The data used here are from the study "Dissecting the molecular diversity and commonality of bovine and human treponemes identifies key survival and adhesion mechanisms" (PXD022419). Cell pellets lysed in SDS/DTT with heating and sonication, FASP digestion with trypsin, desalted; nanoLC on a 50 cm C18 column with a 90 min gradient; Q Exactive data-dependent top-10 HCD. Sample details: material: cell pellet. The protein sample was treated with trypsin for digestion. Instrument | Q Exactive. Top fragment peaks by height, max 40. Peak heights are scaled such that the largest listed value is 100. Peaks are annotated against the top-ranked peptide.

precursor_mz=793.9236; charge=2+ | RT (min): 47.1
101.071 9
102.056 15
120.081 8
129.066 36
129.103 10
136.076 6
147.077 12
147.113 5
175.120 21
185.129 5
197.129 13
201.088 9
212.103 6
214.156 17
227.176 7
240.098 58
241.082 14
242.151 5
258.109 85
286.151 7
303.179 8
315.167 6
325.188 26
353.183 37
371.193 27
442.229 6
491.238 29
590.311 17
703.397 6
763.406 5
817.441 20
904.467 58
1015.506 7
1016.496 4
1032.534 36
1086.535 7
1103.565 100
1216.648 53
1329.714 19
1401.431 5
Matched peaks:
  175.120 y1 +R
  303.179 y2 +Q
  491.238 y4 +GM
  590.311 y5 +V
  703.397 y6 +I
  817.441 y7 +N
  904.467 y8 +S
  1032.534 y9 +Q
  1103.565 y10 +A
  1216.648 y11 +L
  258.109 b2 +EQ
  371.193 b3 +I
  286.151 y2-NH3
  1015.506 y9-NH3
  1086.535 y10-NH3
  240.098 b2-H2O
  241.082 b2-NH3
  353.183 b3-H2O
  102.056 a1
  185.129 internal LA
  214.156 internal QI-CO
  227.176 internal IL
  242.151 internal QI
  315.167 internal SNI
  101.071 immonium Q
Ranked matches: {"EQILAQSNIVGMQR": "99%"}
Chemical formula: C66H115N21O22S
Calculated monoisotopic mass: 1585.8246 Da
Error: +5.1 ppm
Intensity explained: 79%
Backbone bonds with an ion: 11 of 13
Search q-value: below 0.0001
From protein: DUF4912 domain-containing protein (HMPREF9195_01915, A0AA87NPT0)
Position in protein: 188-201
Residues the ladder does not order: E1-Q2, G11-M12